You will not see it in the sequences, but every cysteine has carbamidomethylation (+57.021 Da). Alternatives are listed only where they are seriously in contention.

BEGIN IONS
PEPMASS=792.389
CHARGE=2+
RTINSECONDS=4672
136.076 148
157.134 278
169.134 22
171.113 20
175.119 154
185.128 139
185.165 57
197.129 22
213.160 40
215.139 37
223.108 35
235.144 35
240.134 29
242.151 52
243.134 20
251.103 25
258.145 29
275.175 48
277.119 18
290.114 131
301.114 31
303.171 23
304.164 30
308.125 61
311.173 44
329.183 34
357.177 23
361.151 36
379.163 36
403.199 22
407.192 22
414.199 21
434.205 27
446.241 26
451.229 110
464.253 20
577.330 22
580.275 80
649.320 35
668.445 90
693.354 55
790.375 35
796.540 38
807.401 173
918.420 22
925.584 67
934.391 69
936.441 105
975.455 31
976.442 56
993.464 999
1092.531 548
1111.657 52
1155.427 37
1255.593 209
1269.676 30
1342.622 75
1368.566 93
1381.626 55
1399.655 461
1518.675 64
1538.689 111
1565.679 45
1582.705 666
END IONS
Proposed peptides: {"AIGSYVGENLEFER": "99%"}
Theoretical neutral mass: 1582.7627 Da
Explained intensity: 71%
Cleavages seen: 12 of 13
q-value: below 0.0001
Precursor neutral mass: 1582.763 Da
Order taken from the database: A1-I2
Annotated peaks: {"993.464": "y8", "1092.531": "y9", "1399.655": "y12", "157.134": "a2", "1255.593": "y10", "807.401": "y6", "175.119": "y1", "136.076": "Imm-Y", "185.128": "b2", "290.114": "int(GSY-H2O)", "451.229": "y3", "936.441": "y7", "580.275": "y4", "1342.622": "y11", "308.125": "int(GSY)", "976.442": "y8-NH3", "693.354": "y5", "1381.626": "y12-H2O", "242.151": "b3", "311.173": "b4-H2O", "215.139": "int(LE-CO)", "223.108": "int(SY-CO)", "790.375": "y6-NH3", "329.183": "b4", "301.114": "int(GEN)", "975.455": "y8-H2O", "304.164": "y2", "240.134": "int(IGS-H2O)", "258.145": "int(IGS)", "434.205": "y3-NH3", "251.103": "int(SY)", "357.177": "int(ENL)", "918.420": "y7-H2O", "407.192": "int(GSYV)", "414.199": "int(GENL)", "243.134": "int(LE)", "171.113": "int(IG)", "277.119": "int(EF)"}

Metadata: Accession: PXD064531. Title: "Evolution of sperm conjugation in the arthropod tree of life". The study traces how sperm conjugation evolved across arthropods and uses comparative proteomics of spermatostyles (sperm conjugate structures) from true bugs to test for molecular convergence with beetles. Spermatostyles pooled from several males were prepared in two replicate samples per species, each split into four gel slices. The sample: organism: Cuerna striata; material: spermatostyles (pooled from several males); extract: SDS-PAGE gel slice, in-gel tryptic digest; fraction: gel slice 4. The digest was prepared with trypsin. Source instrument: Orbitrap Fusion Lumos.